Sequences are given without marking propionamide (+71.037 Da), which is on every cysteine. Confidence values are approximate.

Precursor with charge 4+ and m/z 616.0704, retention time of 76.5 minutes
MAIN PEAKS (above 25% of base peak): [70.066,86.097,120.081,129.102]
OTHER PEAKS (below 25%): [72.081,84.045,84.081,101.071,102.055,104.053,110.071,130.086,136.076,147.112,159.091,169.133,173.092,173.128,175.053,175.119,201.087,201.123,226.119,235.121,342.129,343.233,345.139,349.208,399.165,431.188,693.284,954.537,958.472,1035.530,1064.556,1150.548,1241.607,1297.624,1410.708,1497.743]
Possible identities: no reliable match
Precursor neutral mass: 2460.252 Da

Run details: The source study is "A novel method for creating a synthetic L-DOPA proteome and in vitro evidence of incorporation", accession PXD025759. In terms of species, the sample is from Homo sapiens. The sample: strain: SH-SY5Y; material: cell lysate tryptic digest (pooled, untreated cells); treatment: none (unconverted control digest); dose: none. Digest: trypsin. The peptides were measured on Q Exactive.